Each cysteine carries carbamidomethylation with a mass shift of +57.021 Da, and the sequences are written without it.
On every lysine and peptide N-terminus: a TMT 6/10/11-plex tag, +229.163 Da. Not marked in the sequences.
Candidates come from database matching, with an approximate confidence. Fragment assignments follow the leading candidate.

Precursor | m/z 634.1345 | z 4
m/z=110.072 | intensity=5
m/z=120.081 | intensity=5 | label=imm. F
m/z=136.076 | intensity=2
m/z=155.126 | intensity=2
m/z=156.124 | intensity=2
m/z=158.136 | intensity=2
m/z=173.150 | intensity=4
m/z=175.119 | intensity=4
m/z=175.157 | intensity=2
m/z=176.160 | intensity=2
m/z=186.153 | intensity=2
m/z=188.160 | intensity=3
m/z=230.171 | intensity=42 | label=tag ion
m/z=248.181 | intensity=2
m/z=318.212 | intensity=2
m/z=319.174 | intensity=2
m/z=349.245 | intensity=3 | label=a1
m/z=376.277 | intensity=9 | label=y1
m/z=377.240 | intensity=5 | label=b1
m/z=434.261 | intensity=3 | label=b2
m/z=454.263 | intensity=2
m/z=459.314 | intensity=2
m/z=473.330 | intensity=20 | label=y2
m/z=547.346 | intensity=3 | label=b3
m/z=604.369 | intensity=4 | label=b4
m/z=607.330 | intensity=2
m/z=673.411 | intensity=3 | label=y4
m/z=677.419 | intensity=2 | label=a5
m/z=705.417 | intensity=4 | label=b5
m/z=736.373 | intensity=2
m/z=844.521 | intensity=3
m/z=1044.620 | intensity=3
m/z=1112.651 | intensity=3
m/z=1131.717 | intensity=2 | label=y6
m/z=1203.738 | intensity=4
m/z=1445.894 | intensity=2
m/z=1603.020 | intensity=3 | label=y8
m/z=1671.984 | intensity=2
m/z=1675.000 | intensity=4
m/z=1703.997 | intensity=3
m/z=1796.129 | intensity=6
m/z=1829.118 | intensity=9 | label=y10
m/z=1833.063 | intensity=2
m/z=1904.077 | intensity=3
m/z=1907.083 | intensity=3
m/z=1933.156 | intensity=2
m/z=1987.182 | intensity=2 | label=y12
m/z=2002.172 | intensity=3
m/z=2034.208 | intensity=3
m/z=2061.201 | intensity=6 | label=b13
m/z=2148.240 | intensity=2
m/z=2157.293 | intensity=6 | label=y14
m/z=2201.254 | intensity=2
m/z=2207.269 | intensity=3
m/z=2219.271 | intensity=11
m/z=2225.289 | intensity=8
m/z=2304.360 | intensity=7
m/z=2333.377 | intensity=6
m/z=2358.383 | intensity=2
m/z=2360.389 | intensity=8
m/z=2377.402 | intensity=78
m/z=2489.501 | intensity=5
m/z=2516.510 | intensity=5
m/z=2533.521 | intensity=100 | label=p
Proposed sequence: FGLGTPEKNTKAEPK
ID confidence: almost certain, 99%
PTMs: only the fixed ones
Formula: C104[13C]16H197N23[15N]4O31
Theoretical neutral mass: 2532.5087 Da
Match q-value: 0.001
From protein: F-actin-uncapping protein LRRC16A (CARMIL1, Q5VZK9)
Protein positions: 1224-1238
Taxon: Homo sapiens
Measured neutral mass: 2532.509 Da

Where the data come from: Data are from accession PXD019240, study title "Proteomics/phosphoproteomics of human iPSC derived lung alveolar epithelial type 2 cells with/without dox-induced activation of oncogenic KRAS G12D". The sample was sourced from Homo sapiens. Sample conditions: strain: iPSC line with NKX2-1 GFP and SFTPC tdTomato reporters; material: iPSC-derived alveolar epithelial type 2 cells; genotype: doxycycline-inducible KRAS G12D in AAVS1; extract: whole proteome; tmt mix: doxycycline vs vehicle. Cleaved with trypsin. Data acquired on Q Exactive HF-X. These are deconvoluted peaks, so an ion of higher charge, the precursor included, can appear at its 1+ m/z.